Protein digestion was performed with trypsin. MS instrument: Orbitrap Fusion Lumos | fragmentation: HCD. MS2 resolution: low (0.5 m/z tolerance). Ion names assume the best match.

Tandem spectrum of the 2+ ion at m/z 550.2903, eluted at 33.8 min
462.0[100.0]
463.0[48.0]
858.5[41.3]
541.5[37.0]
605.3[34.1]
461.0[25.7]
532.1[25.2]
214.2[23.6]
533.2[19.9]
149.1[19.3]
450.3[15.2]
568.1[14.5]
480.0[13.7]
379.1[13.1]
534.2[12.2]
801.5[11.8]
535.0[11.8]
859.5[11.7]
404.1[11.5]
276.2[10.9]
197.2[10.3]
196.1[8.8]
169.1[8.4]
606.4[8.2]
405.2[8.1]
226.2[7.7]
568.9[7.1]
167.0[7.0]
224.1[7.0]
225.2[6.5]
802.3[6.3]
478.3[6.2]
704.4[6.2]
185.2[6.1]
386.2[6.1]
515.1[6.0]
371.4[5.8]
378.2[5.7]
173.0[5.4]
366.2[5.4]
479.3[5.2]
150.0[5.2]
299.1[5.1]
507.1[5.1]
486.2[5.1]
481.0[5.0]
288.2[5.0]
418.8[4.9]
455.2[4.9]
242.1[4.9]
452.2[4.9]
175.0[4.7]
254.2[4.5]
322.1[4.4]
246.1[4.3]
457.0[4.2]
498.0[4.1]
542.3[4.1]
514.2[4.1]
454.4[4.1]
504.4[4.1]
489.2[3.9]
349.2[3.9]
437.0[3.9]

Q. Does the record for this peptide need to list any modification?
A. Nope.

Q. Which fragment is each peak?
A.
a2	214.2
b2-H2O	224.1
b2	242.1
y2	276.2
b3	299.1
b4-H2O	378.2
b4-NH3	379.1
y3	405.2
b5-NH3	478.3
prec-H2O++	541.5
y5	605.3
y5 13C	606.4
y6	704.4
y7	801.5
y7 13C	802.3
y8	858.5
y8 13C	859.5

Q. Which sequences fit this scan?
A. QLGPVAEETR
Probability correct: 99%
Also possible: nothing close

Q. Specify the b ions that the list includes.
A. b2 and b3.

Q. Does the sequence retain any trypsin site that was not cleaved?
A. No site was missed.

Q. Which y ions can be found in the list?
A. y2, y3, y5, y6, y7 and y8.

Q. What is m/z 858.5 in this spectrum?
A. It is y8 at m/z 858.5: the last 8 residues (GPVAEETR), charge 1+.